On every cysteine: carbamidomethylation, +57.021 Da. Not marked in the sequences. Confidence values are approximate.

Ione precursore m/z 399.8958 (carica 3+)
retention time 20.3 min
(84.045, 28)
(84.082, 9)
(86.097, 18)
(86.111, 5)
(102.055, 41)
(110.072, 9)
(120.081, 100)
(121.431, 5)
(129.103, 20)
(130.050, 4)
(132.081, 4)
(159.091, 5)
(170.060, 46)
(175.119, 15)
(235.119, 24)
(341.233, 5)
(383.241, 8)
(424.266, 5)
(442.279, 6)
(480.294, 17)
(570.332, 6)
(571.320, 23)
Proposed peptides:
#1 RLATEFPHVK (99%)
Mods: none
Formula: C55H88N16O14
Theoretical neutral mass: 1196.6666 Da
Mass error: -0.9 ppm
Share of listed intensity explained: 78%
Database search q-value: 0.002
Neutral mass: 1196.666 Da
Identified fragments:
m/z 383.241: y3+
m/z 480.294: y4+
m/z 341.233: b3+
m/z 442.279: b4+
m/z 571.320: b5+
m/z 129.103: y1-H2O+
m/z 424.266: b4-H2O+
m/z 235.119: PH internal
m/z 84.045: imm. E-H2O
m/z 84.082: imm. K-NH3
m/z 86.097: imm. L/I
m/z 102.055: imm. E
m/z 110.072: imm. H
m/z 120.081: imm. F

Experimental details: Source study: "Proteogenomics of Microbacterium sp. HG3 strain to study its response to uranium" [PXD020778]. Species sampled: Microbacterium sp. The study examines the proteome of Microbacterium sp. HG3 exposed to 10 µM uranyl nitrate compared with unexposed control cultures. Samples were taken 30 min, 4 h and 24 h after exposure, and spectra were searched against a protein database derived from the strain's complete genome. Experimental condition: strain: HG3. Digested with trypsin. What were the spectra measured on? Q Exactive HF.